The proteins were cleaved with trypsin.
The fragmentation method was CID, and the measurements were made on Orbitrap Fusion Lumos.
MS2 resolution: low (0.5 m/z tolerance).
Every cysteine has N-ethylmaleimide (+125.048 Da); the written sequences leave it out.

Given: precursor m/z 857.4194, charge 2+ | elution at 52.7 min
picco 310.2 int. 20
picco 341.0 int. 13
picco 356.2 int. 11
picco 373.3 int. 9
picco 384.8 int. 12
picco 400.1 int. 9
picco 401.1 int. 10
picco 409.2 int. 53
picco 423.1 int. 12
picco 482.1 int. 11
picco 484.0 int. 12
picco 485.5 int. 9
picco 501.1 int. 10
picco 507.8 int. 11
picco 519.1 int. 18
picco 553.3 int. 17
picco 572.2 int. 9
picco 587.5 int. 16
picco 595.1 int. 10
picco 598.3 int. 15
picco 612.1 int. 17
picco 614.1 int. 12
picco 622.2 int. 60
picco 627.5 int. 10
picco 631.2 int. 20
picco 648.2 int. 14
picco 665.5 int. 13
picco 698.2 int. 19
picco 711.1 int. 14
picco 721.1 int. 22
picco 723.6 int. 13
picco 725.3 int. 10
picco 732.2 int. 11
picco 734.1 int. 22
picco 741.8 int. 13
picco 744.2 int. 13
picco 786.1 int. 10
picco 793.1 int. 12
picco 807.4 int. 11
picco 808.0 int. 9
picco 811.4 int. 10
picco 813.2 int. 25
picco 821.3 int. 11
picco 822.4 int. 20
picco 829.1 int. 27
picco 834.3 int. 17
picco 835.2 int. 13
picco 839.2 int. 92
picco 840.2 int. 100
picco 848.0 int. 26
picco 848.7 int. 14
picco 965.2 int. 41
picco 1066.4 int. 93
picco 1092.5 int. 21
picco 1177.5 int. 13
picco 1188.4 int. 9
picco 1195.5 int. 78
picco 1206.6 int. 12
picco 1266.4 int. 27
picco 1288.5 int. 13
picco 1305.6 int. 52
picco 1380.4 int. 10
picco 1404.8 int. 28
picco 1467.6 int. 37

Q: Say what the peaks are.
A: 310.2 -> y2 +YK | 409.2 -> y3 +V | 622.2 -> y5 +NV | 965.2 -> y8 +DEV | 1066.4 -> y9 +T | 1195.5 -> y10 +E | 598.3 -> y10 2+ | 1266.4 -> y11 +A | 1380.4 -> y12 +N | 1467.6 -> y13 +S | 808.0 -> y14 2+ +F | 519.1 -> b5 | 648.2 -> b6 +E | 1092.5 -> b10 | 1206.6 -> b11 +N | 1305.6 -> b12 +V | 1404.8 -> b13 +V | 1177.5 -> y10-H2O | 501.1 -> b5-H2O | 631.2 -> b6-NH3 | 732.2 -> b7-NH3 | 1188.4 -> b11-H2O | 1288.5 -> b12-NH3

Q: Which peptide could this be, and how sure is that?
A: VFSNAETDEVNVVYK (prob. 99%)

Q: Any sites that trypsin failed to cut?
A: It has none.

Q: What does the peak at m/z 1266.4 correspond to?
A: m/z 1266.4 corresponds to y11, i.e. the last 11 residues (AETDEVNVVYK), charge 1+.

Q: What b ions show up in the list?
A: b5, b6, b10, b11, b12 and b13.